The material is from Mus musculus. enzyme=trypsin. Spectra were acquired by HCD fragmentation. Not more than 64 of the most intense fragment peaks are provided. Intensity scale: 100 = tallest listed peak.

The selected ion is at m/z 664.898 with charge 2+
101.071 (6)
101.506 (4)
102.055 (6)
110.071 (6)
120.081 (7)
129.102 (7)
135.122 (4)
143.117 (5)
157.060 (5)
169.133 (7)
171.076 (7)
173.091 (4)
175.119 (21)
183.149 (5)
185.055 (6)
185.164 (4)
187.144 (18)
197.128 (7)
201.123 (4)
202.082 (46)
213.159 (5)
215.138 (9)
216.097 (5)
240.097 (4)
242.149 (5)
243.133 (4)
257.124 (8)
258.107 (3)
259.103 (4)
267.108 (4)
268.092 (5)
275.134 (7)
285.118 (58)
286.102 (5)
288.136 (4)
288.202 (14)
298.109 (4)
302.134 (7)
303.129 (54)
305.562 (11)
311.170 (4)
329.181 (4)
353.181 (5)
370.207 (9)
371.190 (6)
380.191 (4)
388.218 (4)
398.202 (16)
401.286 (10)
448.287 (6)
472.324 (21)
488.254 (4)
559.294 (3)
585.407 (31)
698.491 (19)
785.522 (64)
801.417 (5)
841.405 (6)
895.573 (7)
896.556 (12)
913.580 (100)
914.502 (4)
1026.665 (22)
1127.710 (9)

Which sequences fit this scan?
SNTIQSIIAIIR
Confidence: 99%

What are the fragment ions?
imm(Q) = 101.071; y1 = 175.119; b2-NH3 = 185.055; internal TI-CO = 187.144; internal TI-H2O = 197.128; internal SI = 201.123; b2 = 202.082; internal TI = 215.138; internal NT = 216.097; internal IQ = 242.149; a3 = 275.134; b3-H2O = 285.118; b3-NH3 = 286.102; y2 = 288.202; b3 = 303.129; internal NTI-H2O = 311.170; internal NTI = 329.181; b4-H2O = 398.202; y3 = 401.286; y8-H2O 2+ = 448.287; y4 = 472.324; y5 = 585.407; y6 = 698.491; y7 = 785.522; y8-H2O = 895.573; y8-NH3 = 896.556; y8 = 913.580; y9 = 1026.665; y10 = 1127.710

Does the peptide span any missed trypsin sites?
Zero.

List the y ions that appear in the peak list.
y1, y2, y3, y4, y5, y6, y7, y8, y9 and y10.